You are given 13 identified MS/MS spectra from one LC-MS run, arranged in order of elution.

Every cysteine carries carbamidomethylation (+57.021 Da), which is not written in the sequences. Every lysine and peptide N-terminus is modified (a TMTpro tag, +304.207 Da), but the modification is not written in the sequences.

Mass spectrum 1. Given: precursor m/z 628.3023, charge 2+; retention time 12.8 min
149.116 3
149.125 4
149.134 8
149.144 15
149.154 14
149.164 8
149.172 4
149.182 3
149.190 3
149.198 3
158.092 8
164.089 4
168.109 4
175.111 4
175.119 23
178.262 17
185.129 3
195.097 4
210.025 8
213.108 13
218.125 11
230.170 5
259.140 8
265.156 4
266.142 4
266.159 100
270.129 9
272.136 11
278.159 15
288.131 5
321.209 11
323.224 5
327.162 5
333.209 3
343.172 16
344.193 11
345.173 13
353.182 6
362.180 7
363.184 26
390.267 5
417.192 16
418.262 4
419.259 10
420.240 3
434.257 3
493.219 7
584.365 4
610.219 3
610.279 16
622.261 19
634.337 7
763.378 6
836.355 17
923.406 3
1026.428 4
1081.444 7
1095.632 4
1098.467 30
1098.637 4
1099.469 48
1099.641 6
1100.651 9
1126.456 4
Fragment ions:
m/z 175.119: y1
m/z 622.261: y5
m/z 836.355: y7
m/z 158.092: y1-NH3
m/z 634.337: b3
m/z 493.219: y4
m/z 763.378: b4
m/z 420.240: b1
m/z 923.406: b5
Proposed sequence: DVDECASR
Estimated confidence: 0.90
Modified residues: only the fixed ones | Error: +5.2 ppm | Explained intensity: 14% | Organism: Mus musculus

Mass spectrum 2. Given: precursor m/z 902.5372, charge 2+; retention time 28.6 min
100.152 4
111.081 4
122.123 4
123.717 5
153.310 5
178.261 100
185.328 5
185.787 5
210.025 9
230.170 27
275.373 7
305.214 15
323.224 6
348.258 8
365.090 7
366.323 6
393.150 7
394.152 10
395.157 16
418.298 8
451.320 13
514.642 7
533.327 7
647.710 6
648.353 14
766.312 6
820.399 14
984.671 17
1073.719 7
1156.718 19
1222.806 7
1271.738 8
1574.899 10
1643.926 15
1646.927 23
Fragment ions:
m/z 1156.718: y5
m/z 984.671: y3
m/z 305.214: cleaved tag
m/z 820.399: b5
m/z 648.353: b3
m/z 451.320: y1
m/z 1271.738: y6
m/z 418.298: b1
m/z 533.327: b2
Proposed sequence: IDDGDKTK
Estimated confidence: 0.99
Modified residues: only the fixed ones | Error: +2.2 ppm | Explained intensity: 27% | Organism: Mus musculus

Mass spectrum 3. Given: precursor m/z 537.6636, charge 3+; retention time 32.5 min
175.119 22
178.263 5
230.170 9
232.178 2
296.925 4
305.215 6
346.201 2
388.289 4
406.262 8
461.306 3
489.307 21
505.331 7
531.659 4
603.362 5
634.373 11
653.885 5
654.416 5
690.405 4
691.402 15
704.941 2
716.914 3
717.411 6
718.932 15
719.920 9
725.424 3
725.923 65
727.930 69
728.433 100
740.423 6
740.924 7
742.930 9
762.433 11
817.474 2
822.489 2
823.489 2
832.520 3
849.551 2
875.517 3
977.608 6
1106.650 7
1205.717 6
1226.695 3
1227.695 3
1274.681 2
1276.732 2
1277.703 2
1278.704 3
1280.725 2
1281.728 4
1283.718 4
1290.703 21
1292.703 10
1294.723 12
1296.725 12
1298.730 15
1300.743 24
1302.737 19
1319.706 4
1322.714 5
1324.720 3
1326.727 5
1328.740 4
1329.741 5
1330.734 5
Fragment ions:
m/z 175.119: y1
m/z 489.307: y6++
m/z 691.402: b4
m/z 718.932: b8++
m/z 634.373: b3
m/z 762.433: b5
m/z 406.262: b1
m/z 505.331: b2
m/z 1106.650: y7
m/z 977.608: y6
m/z 305.215: cleaved tag
m/z 1205.717: y8
m/z 654.416: b7++
m/z 603.362: y8++
m/z 531.659: parent-H2O+++
m/z 875.517: b6
m/z 832.520: y4-NH3
m/z 849.551: y4
Proposed sequence: TVEGALKER
Estimated confidence: 0.99
Modified residues: only the fixed ones | Error: +2.6 ppm | Explained intensity: 24% | Organism: Mus musculus

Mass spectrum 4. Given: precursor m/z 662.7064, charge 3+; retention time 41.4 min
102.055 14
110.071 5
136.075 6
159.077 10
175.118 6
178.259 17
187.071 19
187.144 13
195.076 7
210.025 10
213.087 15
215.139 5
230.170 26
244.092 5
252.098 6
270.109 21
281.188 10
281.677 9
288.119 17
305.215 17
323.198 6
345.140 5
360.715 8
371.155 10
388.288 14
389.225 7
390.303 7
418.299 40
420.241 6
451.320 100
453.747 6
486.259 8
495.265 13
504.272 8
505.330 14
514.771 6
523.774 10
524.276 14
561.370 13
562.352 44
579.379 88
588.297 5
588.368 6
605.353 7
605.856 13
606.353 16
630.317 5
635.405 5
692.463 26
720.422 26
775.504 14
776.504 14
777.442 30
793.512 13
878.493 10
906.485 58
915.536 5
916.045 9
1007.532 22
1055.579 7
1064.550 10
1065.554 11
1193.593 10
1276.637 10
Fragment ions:
m/z 451.320: y1
m/z 579.379: y2
m/z 906.485: b7
m/z 562.352: y2-NH3
m/z 418.299: b1
m/z 777.442: b6
m/z 692.463: y3
m/z 720.422: b5
m/z 1007.532: b8
m/z 270.109: internal GET-H2O
m/z 187.071: internal GE
m/z 288.119: internal GET
m/z 305.215: cleaved tag
m/z 505.330: b2
m/z 775.504: y4-H2O
m/z 102.055: imm E
m/z 793.512: y4
m/z 187.144: internal TL-CO
m/z 561.370: y2-H2O
m/z 1065.554: b9 iso1
m/z 878.493: a7
m/z 159.077: internal TG
m/z 1064.550: b9
m/z 1193.593: b10
m/z 1276.637: b11-H2O
m/z 281.677: y2-NH3++
m/z 390.303: a1
m/z 588.368: b3-H2O
m/z 345.140: internal GGET
m/z 215.139: internal TL
m/z 244.092: internal GGE
Proposed sequence: ISTGGGETGETLQK
Estimated confidence: 0.99
Modified residues: only the fixed ones | Error: +2.4 ppm | Explained intensity: 69% | Organism: Mus musculus

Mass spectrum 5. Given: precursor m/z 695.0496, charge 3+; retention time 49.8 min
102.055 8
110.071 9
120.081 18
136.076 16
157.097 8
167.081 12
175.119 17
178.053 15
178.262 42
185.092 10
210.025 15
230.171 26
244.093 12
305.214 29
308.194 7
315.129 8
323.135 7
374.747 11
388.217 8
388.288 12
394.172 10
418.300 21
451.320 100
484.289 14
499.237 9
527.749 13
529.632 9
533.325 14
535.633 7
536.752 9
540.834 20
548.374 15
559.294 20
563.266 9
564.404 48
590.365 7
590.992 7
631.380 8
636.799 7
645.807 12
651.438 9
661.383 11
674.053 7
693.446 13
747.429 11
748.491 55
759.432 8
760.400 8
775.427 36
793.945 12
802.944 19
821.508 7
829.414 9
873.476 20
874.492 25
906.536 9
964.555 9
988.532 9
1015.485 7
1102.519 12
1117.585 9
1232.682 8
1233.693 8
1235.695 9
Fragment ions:
m/z 451.320: y1
m/z 748.491: y4
m/z 564.404: y2
m/z 775.427: b4
m/z 305.214: cleaved tag
m/z 874.492: b5
m/z 418.300: b1
m/z 533.325: b2
m/z 374.747: y4++
m/z 661.383: b3
m/z 747.429: a4
m/z 988.532: b6
m/z 1117.585: b7
m/z 651.438: y3
m/z 102.055: imm E
m/z 315.129: internal NEA
Proposed sequence: LDQNVNEAM(ox)PSLK
Estimated confidence: 0.99
Modified residues: oxidation on M9 | Error: -0.3 ppm | Explained intensity: 41%

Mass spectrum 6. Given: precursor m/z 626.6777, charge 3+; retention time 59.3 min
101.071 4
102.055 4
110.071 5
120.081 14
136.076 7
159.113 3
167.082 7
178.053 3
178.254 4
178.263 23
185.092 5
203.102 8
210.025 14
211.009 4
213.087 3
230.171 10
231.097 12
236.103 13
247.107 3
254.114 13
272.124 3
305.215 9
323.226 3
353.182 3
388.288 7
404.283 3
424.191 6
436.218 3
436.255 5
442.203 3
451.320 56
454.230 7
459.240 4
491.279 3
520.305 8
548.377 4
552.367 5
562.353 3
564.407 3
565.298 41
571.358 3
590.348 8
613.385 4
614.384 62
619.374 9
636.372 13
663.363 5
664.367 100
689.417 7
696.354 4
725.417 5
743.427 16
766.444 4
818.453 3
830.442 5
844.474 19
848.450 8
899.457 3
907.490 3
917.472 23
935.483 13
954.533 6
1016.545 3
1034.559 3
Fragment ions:
m/z 664.367: b3
m/z 614.384: y2
m/z 451.320: y1
m/z 565.298: b2
m/z 917.472: b6-H2O
m/z 844.474: y4
m/z 743.427: y3
m/z 254.114: internal PSS-H2O
m/z 636.372: a3
m/z 935.483: b6
m/z 231.097: internal TE
m/z 305.215: cleaved tag
m/z 848.450: b5
m/z 203.102: internal TE-CO
m/z 167.082: internal PS-H2O
m/z 136.076: imm Y
m/z 185.092: internal PS
m/z 830.442: b5-H2O
m/z 725.417: y3-H2O
m/z 436.255: b1
m/z 102.055: imm E
m/z 1034.559: b7
m/z 1016.545: b7-H2O
m/z 907.490: a6
m/z 213.087: internal TE-H2O
m/z 272.124: internal PSS
Proposed sequence: MEVPSSVTEYK
Estimated confidence: 0.99
Modified residues: only the fixed ones | Error: +0.6 ppm | Explained intensity: 67% | Organism: Mus musculus

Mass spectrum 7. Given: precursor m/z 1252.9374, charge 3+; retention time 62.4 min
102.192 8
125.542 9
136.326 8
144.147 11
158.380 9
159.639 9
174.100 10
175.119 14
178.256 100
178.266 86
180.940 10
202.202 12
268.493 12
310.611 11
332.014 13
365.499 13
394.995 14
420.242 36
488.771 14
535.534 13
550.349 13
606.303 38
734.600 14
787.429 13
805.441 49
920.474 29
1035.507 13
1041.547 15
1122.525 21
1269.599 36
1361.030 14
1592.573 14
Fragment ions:
m/z 805.441: y7
m/z 606.303: b3
m/z 420.242: b1
m/z 1269.599: y11
m/z 920.474: y8
m/z 1122.525: y10
m/z 175.119: y1
m/z 787.429: y7-H2O
m/z 1035.507: y9
Proposed sequence: DGEPIENEEEDDEKHIFSDDSSELTIR
Estimated confidence: 0.90
Modified residues: only the fixed ones | Error: +3.2 ppm | Explained intensity: 36% | Organism: Mus musculus

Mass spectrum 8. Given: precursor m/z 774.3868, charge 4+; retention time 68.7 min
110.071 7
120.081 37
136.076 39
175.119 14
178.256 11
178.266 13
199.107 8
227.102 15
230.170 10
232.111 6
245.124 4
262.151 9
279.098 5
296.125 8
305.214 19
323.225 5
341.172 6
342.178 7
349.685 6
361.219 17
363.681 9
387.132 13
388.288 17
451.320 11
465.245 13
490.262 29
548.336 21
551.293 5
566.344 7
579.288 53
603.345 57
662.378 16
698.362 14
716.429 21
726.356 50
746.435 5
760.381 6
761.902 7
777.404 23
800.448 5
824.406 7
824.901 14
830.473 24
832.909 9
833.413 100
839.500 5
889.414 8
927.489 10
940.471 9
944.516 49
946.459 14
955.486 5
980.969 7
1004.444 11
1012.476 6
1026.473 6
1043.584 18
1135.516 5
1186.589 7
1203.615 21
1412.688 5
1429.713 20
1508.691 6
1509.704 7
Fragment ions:
m/z 833.413: b8++
m/z 603.345: y5
m/z 579.288: b2
m/z 726.356: b3
m/z 944.516: y8
m/z 136.076: imm Y
m/z 120.081: imm F
m/z 490.262: y4
m/z 830.473: y7
m/z 777.404: internal DNKD
m/z 548.336: internal KD
m/z 1203.615: y10
m/z 716.429: y6
m/z 1429.713: y12
m/z 305.214: cleaved tag
m/z 1043.584: y9
m/z 361.219: y3
m/z 662.378: internal DNK
m/z 227.102: internal PE
m/z 824.901: b8-NH3++
m/z 946.459: b10++
m/z 175.119: y1
m/z 698.362: a3
m/z 465.245: b1
m/z 387.132: internal PEC
m/z 1004.444: b5
m/z 927.489: y8-NH3
m/z 262.151: y2
m/z 199.107: internal PE-CO
m/z 889.414: b4
m/z 1186.589: y10-NH3
m/z 824.406: b8-H2O++
m/z 342.178: internal NNL
m/z 1026.473: b11++
m/z 279.098: internal YD
m/z 1412.688: y12-NH3
m/z 551.293: a2
m/z 245.124: y2-NH3
Proposed sequence: CNFYDNKDPECVNNLLEVSR
Estimated confidence: 0.99
Modified residues: only the fixed ones | Error: +1.2 ppm | Explained intensity: 80% | Organism: Mus musculus

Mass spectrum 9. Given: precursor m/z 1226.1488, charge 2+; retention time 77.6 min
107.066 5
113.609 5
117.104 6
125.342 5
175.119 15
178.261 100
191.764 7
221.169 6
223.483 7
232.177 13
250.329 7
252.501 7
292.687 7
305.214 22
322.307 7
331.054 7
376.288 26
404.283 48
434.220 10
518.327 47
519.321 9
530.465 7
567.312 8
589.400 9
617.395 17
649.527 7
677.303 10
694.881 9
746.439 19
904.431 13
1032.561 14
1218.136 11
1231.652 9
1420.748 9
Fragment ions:
m/z 404.283: b1
m/z 518.327: b2
m/z 376.288: a1
m/z 305.214: cleaved tag
m/z 746.439: b4
m/z 617.395: b3
m/z 175.119: y1
m/z 1032.561: b7
m/z 904.431: y7
m/z 677.303: y5
m/z 434.220: y3
m/z 1231.652: y10
m/z 589.400: a3
Proposed sequence: VNVENTATSTILNINECVR
Estimated confidence: 0.99
Modified residues: only the fixed ones | Error: +2.9 ppm | Explained intensity: 51% | Organism: Mus musculus

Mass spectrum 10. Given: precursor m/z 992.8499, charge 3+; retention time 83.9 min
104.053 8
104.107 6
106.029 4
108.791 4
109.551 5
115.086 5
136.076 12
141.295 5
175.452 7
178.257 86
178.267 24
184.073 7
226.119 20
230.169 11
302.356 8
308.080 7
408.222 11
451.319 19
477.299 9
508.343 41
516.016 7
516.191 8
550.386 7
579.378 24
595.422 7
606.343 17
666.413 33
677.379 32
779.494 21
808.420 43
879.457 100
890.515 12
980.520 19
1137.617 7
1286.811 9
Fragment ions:
m/z 879.457: b6
m/z 808.420: b5
m/z 508.343: y2
m/z 666.413: y4
m/z 677.379: b4
m/z 579.378: y3
m/z 779.494: y5
m/z 226.119: internal PQ
m/z 451.319: y1
m/z 606.343: b3
m/z 136.076: imm Y
m/z 477.299: b2
m/z 104.053: imm M
Proposed sequence: ATEAMAPQLSLDNCYEVLSAGK
Estimated confidence: 0.90
Modified residues: only the fixed ones | Error: +1.7 ppm | Explained intensity: 59% | Organism: Mus musculus

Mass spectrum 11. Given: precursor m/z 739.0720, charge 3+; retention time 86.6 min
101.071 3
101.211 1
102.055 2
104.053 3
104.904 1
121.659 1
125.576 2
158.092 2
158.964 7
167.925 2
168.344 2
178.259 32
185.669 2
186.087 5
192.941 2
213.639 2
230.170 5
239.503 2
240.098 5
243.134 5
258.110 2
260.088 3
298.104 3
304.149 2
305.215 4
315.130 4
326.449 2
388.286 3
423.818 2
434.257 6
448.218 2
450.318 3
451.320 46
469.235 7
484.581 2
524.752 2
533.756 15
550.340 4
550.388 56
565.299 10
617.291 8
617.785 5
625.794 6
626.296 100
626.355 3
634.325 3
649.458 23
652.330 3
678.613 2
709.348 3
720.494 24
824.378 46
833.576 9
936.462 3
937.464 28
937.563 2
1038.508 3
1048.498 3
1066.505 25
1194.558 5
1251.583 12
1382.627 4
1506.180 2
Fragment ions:
m/z 550.388: y2
m/z 824.378: b5
m/z 451.320: y1
m/z 937.464: b6
m/z 1066.505: b7
m/z 720.494: y4
m/z 649.458: y3
m/z 1251.583: b9
m/z 565.299: b2
m/z 833.576: y5
m/z 434.257: b1
m/z 1194.558: b8
m/z 240.098: internal EQ-H2O
m/z 243.134: internal LE
m/z 186.087: internal QG
m/z 305.215: cleaved tag
m/z 315.130: internal EQG
m/z 1382.627: b10
m/z 1038.508: a7
m/z 104.053: imm M
m/z 1048.498: b7-H2O
m/z 652.330: b3
m/z 709.348: b4
m/z 101.071: imm Q
m/z 634.325: b3-H2O
m/z 260.088: internal SGD
m/z 258.110: internal EQ
m/z 102.055: imm E
m/z 158.092: internal QG-CO
Proposed sequence: EMSGDLEQGMLAVVK
Estimated confidence: 0.99
Modified residues: only the fixed ones | Error: +2.5 ppm | Explained intensity: 59% | Organism: Mus musculus

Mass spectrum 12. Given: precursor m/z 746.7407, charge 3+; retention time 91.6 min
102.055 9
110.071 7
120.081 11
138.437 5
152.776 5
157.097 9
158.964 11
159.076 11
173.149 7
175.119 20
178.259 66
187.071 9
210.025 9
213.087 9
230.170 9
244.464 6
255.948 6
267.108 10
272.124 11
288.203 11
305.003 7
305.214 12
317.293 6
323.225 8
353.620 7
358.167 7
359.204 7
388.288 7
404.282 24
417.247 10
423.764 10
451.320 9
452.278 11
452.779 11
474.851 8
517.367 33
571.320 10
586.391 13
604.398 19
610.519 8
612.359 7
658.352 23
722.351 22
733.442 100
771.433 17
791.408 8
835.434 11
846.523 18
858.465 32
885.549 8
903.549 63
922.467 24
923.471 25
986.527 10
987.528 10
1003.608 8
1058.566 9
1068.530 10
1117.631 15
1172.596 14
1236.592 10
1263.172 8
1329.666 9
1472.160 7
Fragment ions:
m/z 733.442: b4
m/z 903.549: b6
m/z 517.367: b2
m/z 858.465: y8-CH4SO
m/z 923.471: y8 iso1
m/z 404.282: b1
m/z 922.467: y8
m/z 658.352: y6-CH4SO
m/z 722.351: y6
m/z 175.119: y1
m/z 604.398: b3
m/z 846.523: b5
m/z 771.433: y7-CH4SO
m/z 1172.596: y11-CH4SO
m/z 586.391: b3-H2O
m/z 305.214: cleaved tag
m/z 835.434: y7
m/z 288.203: y2
m/z 159.076: internal SA
m/z 272.124: internal GVD
m/z 987.528: y9-CH4SO iso1
m/z 1236.592: y11
m/z 417.247: y3
m/z 986.527: y9-CH4SO
m/z 571.320: y5-CH4SO
m/z 157.097: internal GV
m/z 187.071: internal DA
m/z 102.055: imm E
Proposed sequence: VLSELGVDAQSLSAM(ox)EIR
Estimated confidence: 0.99
Modified residues: oxidation on M15 | Error: +4.7 ppm | Explained intensity: 62% | Organism: Mus musculus

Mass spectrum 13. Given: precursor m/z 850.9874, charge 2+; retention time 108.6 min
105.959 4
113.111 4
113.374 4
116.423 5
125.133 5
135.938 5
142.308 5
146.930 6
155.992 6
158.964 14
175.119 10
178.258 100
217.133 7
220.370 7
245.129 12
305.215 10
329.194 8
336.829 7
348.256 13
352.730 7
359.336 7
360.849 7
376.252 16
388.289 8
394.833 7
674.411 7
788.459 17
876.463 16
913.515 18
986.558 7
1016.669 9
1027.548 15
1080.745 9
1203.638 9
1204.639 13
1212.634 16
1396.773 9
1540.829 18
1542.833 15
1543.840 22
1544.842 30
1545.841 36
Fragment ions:
m/z 913.515: y8
m/z 788.459: b5
m/z 1212.634: y11
m/z 376.252: b1
m/z 1027.548: y9
m/z 348.256: a1
m/z 175.119: y1
m/z 305.215: cleaved tag
m/z 986.558: b7
m/z 674.411: b4
Proposed sequence: ALGQNPTQAEVLR
Estimated confidence: 0.99
Modified residues: only the fixed ones | Error: +3.6 ppm | Explained intensity: 23% | Organism: Mus musculus

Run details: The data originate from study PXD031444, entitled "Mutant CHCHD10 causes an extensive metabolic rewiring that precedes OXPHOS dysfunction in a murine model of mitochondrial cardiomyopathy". The specimen is from Mus musculus. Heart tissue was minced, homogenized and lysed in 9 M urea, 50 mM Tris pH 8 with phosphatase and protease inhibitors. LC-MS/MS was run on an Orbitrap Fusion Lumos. Sample details: material: heart. The sample was digested using trypsin. Acquisition: HCD on Orbitrap Fusion Lumos.